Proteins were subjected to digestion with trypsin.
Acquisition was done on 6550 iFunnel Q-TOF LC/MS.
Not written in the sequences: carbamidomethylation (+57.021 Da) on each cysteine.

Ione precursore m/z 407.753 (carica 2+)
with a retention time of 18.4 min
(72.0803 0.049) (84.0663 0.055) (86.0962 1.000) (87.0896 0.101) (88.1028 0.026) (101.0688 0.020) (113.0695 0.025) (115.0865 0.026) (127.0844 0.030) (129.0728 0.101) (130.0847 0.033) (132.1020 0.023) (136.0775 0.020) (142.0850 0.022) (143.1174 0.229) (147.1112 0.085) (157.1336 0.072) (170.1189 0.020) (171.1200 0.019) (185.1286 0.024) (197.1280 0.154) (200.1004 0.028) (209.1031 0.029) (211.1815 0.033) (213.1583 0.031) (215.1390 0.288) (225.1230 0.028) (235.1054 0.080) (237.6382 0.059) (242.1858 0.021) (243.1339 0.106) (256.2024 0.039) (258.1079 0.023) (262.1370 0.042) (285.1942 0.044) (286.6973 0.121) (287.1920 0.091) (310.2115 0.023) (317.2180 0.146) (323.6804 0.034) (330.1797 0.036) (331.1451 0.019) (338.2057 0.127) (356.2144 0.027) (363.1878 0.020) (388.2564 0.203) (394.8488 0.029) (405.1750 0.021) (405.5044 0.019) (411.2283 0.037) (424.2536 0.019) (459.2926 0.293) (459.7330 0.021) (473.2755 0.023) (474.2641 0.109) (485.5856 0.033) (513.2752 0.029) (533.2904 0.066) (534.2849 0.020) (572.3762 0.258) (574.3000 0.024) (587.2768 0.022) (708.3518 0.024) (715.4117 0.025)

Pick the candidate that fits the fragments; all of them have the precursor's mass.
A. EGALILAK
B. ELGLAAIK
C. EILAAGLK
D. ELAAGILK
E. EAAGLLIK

(C)

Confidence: very strong
Fragment assignments:
86.0962	L/I immonium
130.0847	y1-NH3
147.1112	y1
157.1336	int(LA-CO)
185.1286	int(LA)
215.1390	a2
225.1230	b2-H2O
242.1858	y2-H2O
243.1339	b2
317.2180	y3
338.2057	b3-H2O
356.2144	b3
388.2564	y4
459.2926	y5
572.3762	y6